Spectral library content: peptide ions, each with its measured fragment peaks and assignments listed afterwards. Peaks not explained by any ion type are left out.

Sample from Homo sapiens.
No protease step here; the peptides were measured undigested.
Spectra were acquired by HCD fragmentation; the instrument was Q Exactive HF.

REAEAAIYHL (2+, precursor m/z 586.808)
84.045 2 immonium E-H2O
86.097 22 immonium L/I
102.055 2 immonium E
110.072 100 immonium H
132.102 1 y1
136.076 33 immonium Y
251.150 8 y2-H2O
269.161 43 y2
273.135 4 int YH-CO
301.130 9 int YH
314.656 1 b6++
371.198 2 b7++
414.214 1 y3-H2O
432.225 8 y3
486.233 2 b4
521.260 9 b9++
557.267 2 b5
577.802 1 p-H2O++
600.312 2 a6
628.306 13 b6
713.395 11 a7
724.362 1 b7-NH3
741.390 27 b7
876.458 20 a8
887.435 1 b8-NH3
904.453 44 b8
Estimated confidence: 99%

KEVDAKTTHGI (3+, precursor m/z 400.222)
84.045 6 immonium E-H2O
84.081 91 immonium K-NH3
86.097 100 immonium L/I
102.056 8 immonium E
110.072 14 immonium H
132.102 9 y1
171.113 4 y2-H2O
189.124 9 y2
240.134 8 b2-H2O
241.119 7 b2-NH3
326.184 8 y3
328.690 3 y6++
340.162 3 int TTH
355.204 6 y7-H2O++
364.209 13 y7++
394.544 3 p-NH3+++
427.231 4 y4
455.214 8 b4-NH3
472.240 8 b4
526.773 5 y10-H2O++
528.278 13 y5
535.782 10 y10++
Estimated confidence: 99%

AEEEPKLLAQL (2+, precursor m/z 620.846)
86.097 100 immonium L/I
101.071 49 immonium Q
102.055 24 immonium E
132.102 51 y1
157.134 8 int LA-CO
173.092 89 a2
183.077 6 b2-H2O
185.129 6 int LA
199.109 4 int EP-CO
200.103 24 int AQ
201.087 100 b2
226.155 31 int PK
227.103 5 int EP
231.098 9 int EE-CO
241.083 15 int EE-H2O
242.150 38 y2-H2O
243.134 45 y2-NH3
259.093 22 int EE
260.161 17 y2
314.172 10 y3-NH3
330.130 23 b3
339.240 8 int PKL
355.199 4 int EPK
452.324 18 int PKLL
459.173 9 b4
523.361 40 int PKLLA
651.420 25 int PKLLAQ
765.493 7 y7-NH3
779.399 5 b7-H2O
782.516 26 y7
797.406 15 b7
910.487 17 b8
981.526 16 b9
Estimated confidence: 99%

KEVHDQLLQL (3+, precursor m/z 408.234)
86.097 100 immonium L/I
101.071 25 immonium Q
102.055 4 immonium E
110.072 6 immonium H
132.102 35 y1
240.134 2 b2-H2O
242.150 4 y2-H2O
243.134 13 y2-NH3
244.093 3 int DQ
360.669 10 b6-NH3++
369.183 22 b6++
417.212 6 b7-NH3++
425.724 25 b7++
482.267 3 b8++
609.300 3 b5
720.332 3 b6-NH3
737.357 8 b6
833.418 2 b7-NH3
850.443 8 b7
Estimated confidence: 99%